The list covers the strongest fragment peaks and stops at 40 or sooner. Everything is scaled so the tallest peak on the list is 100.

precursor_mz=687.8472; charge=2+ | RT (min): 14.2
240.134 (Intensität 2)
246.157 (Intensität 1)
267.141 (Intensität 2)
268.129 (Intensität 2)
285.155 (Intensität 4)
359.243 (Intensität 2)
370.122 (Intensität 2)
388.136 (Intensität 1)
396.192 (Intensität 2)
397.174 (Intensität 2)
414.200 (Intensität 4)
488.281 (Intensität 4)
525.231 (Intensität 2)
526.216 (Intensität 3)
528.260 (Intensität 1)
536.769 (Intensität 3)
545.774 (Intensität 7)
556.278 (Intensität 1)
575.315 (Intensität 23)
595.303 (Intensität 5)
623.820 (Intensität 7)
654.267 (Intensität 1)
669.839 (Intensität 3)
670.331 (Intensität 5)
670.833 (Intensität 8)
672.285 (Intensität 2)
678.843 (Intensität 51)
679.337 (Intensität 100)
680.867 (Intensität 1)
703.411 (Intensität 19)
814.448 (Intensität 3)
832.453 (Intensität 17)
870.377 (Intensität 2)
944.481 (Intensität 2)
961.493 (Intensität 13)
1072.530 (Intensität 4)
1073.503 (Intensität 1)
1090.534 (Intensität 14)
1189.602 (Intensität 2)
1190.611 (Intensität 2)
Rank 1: QGVEEEKSELAR [99%]
Calculated monoisotopic mass: 1373.6787 Da | Precursor mass error: +0.9 ppm | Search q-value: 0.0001 | Stretches of unproven order: A11-R12
Labelled peaks:
ion	m/z
parent-NH3++	679.337
parent-H2O++	678.843
y5	575.315
y6	703.411
y7	832.453
y9	1090.534
y8	961.493
y11++	623.820
y9++	545.774
y10++	595.303
y9-H2O	1072.530
b3	285.155
y4	488.281
b4	414.200
b5-NH3	526.216
y7-H2O	814.448
y9-H2O++	536.769
y3	359.243
b5-H2O	525.231
b3-NH3	268.129
b4-NH3	397.174
b4-H2O	396.192
y8-NH3	944.481
b6	672.285
y10 13C	1190.611
b3-H2O	267.141
internal EEE-H2O	370.122
y10	1189.602
b8-NH3	870.377
b6-H2O	654.267
b10-H2O++	556.278
internal EEE	388.136
y9-NH3	1073.503
y2	246.157

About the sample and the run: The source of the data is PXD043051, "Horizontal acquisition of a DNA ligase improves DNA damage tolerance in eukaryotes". Organism of origin: Adineta vaga. Sample details: material: whole animal soluble protein extract. Digestion protease: trypsin. MS/MS acquired on timsTOF Pro.